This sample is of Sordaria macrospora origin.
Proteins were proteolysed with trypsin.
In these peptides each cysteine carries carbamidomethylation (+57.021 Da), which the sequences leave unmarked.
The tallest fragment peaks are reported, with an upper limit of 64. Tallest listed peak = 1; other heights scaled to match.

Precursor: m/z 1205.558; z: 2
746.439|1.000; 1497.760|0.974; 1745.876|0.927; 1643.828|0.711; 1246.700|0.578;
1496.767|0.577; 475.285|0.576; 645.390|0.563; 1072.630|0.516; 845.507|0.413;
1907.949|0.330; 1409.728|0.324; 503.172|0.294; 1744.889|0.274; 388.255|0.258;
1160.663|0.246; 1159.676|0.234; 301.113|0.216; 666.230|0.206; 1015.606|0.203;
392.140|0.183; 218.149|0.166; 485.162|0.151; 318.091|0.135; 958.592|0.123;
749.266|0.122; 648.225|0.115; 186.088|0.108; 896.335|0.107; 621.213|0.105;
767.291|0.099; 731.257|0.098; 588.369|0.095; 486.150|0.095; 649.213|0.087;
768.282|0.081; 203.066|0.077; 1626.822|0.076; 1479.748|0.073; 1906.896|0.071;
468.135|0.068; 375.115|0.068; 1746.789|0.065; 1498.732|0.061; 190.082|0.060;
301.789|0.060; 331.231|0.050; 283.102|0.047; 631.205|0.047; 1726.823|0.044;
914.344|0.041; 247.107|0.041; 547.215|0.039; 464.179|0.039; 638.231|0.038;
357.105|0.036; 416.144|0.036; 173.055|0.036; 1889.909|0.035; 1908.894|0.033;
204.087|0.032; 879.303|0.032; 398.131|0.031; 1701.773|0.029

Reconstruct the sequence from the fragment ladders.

Since the precursor at m/z 1205.558 has charge 2+, its neutral mass is 2409.101 Da.

y ions, from the C-terminus, starting at water plus a proton (19.018):
y2 218.149: +199.131 = tentatively A + K, order unknown
y3 331.231: +113.082 = L/I
y4 388.255: +57.024 = G
y5 475.285: +87.030 = S
y6 588.369: +113.084 = L/I
y7 645.390: +57.021 = G
y8 746.439: +101.049 = T
y9 845.507: +99.068 = V
y10 958.592: +113.085 = L/I
y11 1015.606: +57.014 = G
y12 1072.630: +57.024 = G
y13 1159.676: +87.046 = S
y14 1246.700: +87.024 = S
y15 1409.728: +163.028 = M(+31.99)
y16 1496.767: +87.039 = S
y17 1643.828: +147.061 = F
y18 1744.889: +101.061 = T
y19 1907.949: +163.060 = Y
Gap from the last y ion to MH+: 502.16 = an open gap

Reading the b ions from the N-terminus, with a proton (1.007) as the start:
b2 203.066: +202.059 = tentatively A + M, or D + S, order unknown
b3 318.091: +115.025 = D
b4 375.115: +57.024 = G
b5 503.172: +128.057 = Q
b6 666.230: +163.058 = Y
b7 767.291: +101.061 = T
b8 914.344: +147.053 = F

Putting the steps together: [202.059 Da]DGQYTFSM[Dioxidation]SSGGLVTGLSGL[199.131 Da]. This is not a full sequence. L = Leu or Ile.

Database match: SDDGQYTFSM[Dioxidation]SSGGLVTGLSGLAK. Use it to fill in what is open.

202.059 Da is SD, whose residues add up to 202.059.
199.131 Da is AK, whose residues add up to 199.132.
The peptide's calculated mass is 2409.101 Da.

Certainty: fairly confident, 90%
Assigned peaks:
218.149: y2
331.231: y3
388.255: y4
475.285: y5
588.369: y6
645.390: y7
746.439: y8
845.507: y9
958.592: y10
1015.606: y11
1072.630: y12
1159.676: y13
1246.700: y14
1409.728: y15
1496.767: y16
1643.828: y17
1744.889: y18
1907.949: y19
203.066: b2
318.091: b3
375.115: b4
503.172: b5
666.230: b6
767.291: b7
914.344: b8
1479.748: y16-NH3
1626.822: y17-NH3
1889.909: y19-H2O
357.105: b4-H2O
485.162: b5-H2O
486.150: b5-NH3
648.225: b6-H2O
649.213: b6-NH3
749.266: b7-H2O
896.335: b8-H2O
173.055: internal DG
186.088: internal GQ
301.113: internal DGQ
464.179: internal DGQY
1497.760: y16 iso1